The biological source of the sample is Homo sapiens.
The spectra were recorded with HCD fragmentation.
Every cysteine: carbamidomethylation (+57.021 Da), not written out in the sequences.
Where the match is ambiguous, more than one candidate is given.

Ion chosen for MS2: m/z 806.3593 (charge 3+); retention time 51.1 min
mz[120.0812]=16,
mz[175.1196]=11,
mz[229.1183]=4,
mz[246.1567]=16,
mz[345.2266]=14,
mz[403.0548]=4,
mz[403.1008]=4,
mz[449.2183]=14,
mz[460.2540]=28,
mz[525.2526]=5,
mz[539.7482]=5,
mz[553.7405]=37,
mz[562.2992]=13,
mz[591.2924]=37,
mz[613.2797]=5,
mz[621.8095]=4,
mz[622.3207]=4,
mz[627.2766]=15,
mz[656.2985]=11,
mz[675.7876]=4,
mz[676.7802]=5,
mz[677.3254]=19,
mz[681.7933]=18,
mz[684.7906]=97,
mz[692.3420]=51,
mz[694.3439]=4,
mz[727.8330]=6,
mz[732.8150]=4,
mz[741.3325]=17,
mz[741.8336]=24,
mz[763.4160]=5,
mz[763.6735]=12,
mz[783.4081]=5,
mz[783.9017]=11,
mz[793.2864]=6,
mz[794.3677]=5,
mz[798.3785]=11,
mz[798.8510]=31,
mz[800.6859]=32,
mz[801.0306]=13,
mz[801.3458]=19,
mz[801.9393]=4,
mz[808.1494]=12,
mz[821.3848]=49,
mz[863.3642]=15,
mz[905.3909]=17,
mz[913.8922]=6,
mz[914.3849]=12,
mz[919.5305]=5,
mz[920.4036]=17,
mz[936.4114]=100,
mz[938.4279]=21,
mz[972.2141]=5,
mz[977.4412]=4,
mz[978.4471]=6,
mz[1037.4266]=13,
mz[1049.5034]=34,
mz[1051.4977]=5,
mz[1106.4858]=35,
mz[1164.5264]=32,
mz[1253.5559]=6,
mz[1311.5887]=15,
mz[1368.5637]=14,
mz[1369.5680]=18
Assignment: PDHVLDQDGEFDLDETMDVAR 0.99
Mods: none; Chemical formula: C101H153N27O40S; Error: +3.0 ppm; Intensity explained: 79%; From protein: Signal transducer and activator of transcription 5A (STAT5A, P42229); Species: Homo sapiens
Ions assigned: 175.1196 -> y1 | 246.1567 -> y2 | 345.2266 -> y3 | 460.2540 -> y4 | 591.2924 -> y5 | 692.3420 -> y6 | 821.3848 -> y7 | 936.4114 -> y8 | 1049.5034 -> y9 | 525.2526 -> y9(2+) | 1164.5264 -> y10 | 1311.5887 -> y11 | 656.2985 -> y11(2+) | 449.2183 -> b4 | 562.2992 -> b5 | 677.3254 -> b6 | 920.4036 -> b8 | 977.4412 -> b9 | 1106.4858 -> b10 | 553.7405 -> b10(2+) | 1253.5559 -> b11 | 627.2766 -> b11(2+) | 1368.5637 -> b12 | 684.7906 -> b12(2+) | 741.3325 -> b13(2+) | 798.8510 -> b14(2+) | 863.3642 -> b15(2+) | 913.8922 -> b16(2+) | 675.7876 -> b12-H2O(2+) | 732.8150 -> b13-NH3(2+) | 905.3909 -> b16-NH3(2+) | 800.6859 -> precursor-NH3(3+) | 229.1183 -> int. LD | 120.0812 -> F immonium | 741.8336 -> b13(2+)+i | 1369.5680 -> b12+i